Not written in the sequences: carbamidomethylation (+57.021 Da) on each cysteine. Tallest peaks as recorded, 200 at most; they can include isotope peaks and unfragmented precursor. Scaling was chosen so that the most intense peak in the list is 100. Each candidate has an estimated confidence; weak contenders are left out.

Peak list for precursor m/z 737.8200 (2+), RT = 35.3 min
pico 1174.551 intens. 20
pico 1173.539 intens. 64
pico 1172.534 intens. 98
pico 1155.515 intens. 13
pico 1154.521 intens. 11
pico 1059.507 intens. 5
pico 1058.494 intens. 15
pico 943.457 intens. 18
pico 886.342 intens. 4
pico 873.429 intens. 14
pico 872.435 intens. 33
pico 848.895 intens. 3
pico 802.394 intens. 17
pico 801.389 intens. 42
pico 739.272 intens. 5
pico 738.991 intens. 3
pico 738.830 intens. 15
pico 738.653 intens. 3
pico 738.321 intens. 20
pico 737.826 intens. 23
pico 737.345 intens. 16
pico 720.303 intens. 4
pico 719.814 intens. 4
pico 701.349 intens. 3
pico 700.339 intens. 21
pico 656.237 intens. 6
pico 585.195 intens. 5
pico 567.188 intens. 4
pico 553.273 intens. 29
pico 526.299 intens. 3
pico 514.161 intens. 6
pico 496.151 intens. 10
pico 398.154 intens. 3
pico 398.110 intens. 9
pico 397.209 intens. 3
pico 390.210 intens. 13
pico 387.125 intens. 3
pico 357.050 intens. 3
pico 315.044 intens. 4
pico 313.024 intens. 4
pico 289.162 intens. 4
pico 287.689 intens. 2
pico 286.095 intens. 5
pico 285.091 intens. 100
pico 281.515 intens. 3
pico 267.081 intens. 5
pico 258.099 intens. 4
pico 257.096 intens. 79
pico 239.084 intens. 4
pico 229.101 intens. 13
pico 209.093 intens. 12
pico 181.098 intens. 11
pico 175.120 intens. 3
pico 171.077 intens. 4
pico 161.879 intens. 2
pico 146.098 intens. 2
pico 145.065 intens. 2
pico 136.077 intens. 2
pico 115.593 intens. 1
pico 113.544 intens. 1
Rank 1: [Acetyl]-EMNDAATFYTNR [confident, 99%]
Monoisotopic mass: 1473.6194 Da
Precursor mass error: +4.1 ppm
Explained intensity: 63%
Bond coverage: 10 of 11
From protein: Adenylyl cyclase-associated protein 2 (CAP2, P40123)
Organism: Homo sapiens
Precursor neutral mass: 1473.625 Da
Fragment annotation:
285.091: b2-18
1172.534: y10
1173.539: y10 13C
801.389: y6
872.435: y7
553.273: y4
700.339: y5
1174.551: y10 13C2
943.457: y8
802.394: y6 13C
1058.494: y9
1155.515: y10-17
390.210: y3
1154.521: y10-18
656.237: b6-18
514.161: b4-18
585.195: b5-18
286.095: b2-18 13C
289.162: y2
175.120: y1
701.349: y5 13C
136.077: immonium Y

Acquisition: Biological source: Homo sapiens. The proteins were cleaved with trypsin. Fragmented using HCD.